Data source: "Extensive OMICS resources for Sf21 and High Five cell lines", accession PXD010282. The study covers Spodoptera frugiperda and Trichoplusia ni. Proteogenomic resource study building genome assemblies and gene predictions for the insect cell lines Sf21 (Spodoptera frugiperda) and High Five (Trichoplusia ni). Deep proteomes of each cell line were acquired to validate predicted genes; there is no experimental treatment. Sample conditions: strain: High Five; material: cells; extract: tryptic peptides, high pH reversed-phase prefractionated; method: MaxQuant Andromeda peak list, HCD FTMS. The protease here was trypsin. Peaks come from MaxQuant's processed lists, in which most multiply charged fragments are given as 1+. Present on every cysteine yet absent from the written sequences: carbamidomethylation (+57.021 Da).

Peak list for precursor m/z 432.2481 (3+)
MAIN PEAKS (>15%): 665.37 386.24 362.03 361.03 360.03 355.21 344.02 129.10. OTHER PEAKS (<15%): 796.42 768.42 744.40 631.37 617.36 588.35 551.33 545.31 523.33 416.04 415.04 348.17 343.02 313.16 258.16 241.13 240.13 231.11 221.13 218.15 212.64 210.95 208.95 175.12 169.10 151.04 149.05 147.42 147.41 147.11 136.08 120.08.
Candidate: TRPPVNMLPAAK
Match confidence: confident
Mods: none
Elemental formula: C57H99N17O15S
Error: -0.2 ppm
Explained peaks:
y(1)-H2O	129.10
y(1)	147.11
y(2)	218.15
int. PAA	240.13
b(2)-NH3	241.13
b(2)	258.16
b(3)	355.21
y(4)	386.24
a(5)	523.33
b(5)	551.33
b(6)	665.37
a(7)	768.42
b(7)	796.42